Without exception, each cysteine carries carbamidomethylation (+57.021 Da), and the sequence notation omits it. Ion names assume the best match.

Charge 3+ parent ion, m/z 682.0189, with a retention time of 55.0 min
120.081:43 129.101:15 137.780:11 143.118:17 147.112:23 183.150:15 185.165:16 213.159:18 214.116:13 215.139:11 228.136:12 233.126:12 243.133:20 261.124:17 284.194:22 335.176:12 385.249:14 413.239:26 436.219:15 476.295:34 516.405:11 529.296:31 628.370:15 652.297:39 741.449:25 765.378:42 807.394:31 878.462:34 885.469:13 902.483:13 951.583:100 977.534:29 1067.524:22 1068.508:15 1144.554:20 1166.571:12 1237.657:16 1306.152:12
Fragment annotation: 765.378 y7; 652.297 y6; 878.462 y8; 807.394 b8; 977.534 y9; 147.112 y1; 1067.524 b10; 1237.657 y11; 436.219 y4; 129.101 y1-H2O; 335.176 y3; 1166.571 b11
Match: PAPINDQAPYVILDTTMGK (fairly confident, 90%)
Mods: none; Formula: C91H146N22O29S; Calculated mass: 2043.0347 Da; Explained intensity: 34%; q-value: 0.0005; Source protein: Peptidyl-prolyl cis-trans isomerase (cyn-12, Q18445); Observed mass: 2043.035 Da

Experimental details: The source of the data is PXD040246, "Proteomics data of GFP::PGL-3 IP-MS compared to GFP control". Taxonomy: Caenorhabditis elegans. Sample details: material: embryos; treatment: heat stress (26 °C); extract: GFP-Trap immunoprecipitation. The enzyme used for digestion was trypsin. Fragment spectra were generated by HCD and measured on Orbitrap Exploris 480.